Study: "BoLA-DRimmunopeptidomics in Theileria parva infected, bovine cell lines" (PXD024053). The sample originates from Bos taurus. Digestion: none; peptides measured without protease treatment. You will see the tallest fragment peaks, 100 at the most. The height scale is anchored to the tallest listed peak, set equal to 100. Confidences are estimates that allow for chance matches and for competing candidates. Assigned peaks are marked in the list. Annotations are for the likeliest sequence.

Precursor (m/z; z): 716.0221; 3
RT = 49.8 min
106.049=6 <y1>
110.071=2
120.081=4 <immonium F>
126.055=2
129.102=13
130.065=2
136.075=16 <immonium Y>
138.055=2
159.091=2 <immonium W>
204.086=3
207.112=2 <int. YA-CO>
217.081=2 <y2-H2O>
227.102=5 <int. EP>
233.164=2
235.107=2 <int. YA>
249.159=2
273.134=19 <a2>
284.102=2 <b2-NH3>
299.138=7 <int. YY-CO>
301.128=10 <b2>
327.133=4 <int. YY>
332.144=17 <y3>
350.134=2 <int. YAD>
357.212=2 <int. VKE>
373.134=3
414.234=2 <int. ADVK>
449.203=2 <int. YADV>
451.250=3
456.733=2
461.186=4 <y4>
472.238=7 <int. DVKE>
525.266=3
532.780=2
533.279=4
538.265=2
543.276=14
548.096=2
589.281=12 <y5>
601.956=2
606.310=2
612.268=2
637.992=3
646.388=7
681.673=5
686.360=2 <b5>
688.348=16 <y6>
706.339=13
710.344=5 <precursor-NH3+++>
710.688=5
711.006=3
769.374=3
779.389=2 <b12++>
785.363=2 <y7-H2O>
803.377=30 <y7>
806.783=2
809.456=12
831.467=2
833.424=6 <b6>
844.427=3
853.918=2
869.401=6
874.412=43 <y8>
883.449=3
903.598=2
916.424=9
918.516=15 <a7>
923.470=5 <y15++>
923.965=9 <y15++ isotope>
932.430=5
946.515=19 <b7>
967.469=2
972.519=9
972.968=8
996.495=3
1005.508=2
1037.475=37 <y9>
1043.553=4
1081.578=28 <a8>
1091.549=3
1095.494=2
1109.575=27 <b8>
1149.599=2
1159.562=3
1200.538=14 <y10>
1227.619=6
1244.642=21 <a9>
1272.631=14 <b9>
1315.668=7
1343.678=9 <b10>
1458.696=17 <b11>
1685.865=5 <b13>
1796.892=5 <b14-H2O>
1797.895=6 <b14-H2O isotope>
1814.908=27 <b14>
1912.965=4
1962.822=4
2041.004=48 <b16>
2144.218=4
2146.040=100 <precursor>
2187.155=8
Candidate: NWKKEFIYYADVKEPES
Confidence: very strong
Modifications: none
Precursor mass error: +1.2 ppm
Share of listed intensity explained: 74%
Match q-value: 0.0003
Species: Bos taurus
Neutral mass: 2145.044 Da